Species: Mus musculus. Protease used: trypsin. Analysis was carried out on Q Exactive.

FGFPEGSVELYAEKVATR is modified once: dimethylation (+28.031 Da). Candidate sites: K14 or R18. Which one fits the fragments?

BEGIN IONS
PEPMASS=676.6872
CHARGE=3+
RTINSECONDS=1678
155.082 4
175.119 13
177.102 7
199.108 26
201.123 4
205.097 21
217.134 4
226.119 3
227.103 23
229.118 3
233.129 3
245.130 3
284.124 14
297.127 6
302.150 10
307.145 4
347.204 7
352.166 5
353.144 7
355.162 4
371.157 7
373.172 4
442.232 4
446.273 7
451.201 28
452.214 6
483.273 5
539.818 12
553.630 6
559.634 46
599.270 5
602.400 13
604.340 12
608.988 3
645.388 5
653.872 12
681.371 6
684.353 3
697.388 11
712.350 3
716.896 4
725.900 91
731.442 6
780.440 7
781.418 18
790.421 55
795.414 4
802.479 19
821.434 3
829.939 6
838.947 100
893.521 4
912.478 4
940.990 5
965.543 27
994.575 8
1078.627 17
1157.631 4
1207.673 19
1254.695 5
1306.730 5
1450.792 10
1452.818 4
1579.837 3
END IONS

The site turns out to be K14: FGFPEGSVELYAEK[+28.0313]VATR. A fit to y(1)+ at 175.119, y(3)+ at 347.204 and y(4)+ at 446.273 is obtained with K14 and not with R18.

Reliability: fairly high
Ion assignments: 175.12 [y(1)+]; 177.10 [a(2)+]; 199.11 [internal PE-CO]; 201.12 [internal VE-CO]; 205.10 [b(2)+]; 217.13 [internal FP-CO]; 227.10 [internal PE]; 229.12 [internal VE]; 245.13 [internal FP]; 284.12 [internal PEG]; 302.15 [internal GFP]; 347.20 [y(3)+]; 352.17 [b(3)+]; 371.16 [internal PEGS]; 373.17 [internal EGSV]; 446.27 [y(4)+]; 483.27 [y(8)++]; 539.82 [y(9)++]; 559.63 [y(15)+++]; 599.27 [internal PEGSVE]; 602.40 [y(5)+]; 604.34 [y(10)++]; 653.87 [y(11)++]; 697.39 [y(12)++]; 716.90 [y(13)-H2O++]; 725.90 [y(13)++]; 731.44 [y(6)+]; 781.42 [y(14)-H2O++]; 790.42 [y(14)++]; 802.48 [y(7)+]; 829.94 [y(15)-H2O++]; 838.95 [y(15)++]; 912.48 [y(16)++]; 940.99 [y(17)++]; 965.54 [y(8)+]; 1078.63 [y(9)+]; 1207.67 [y(10)+]; 1306.73 [y(11)+]; 1450.79 [y(13)+]; 1579.84 [y(14)+]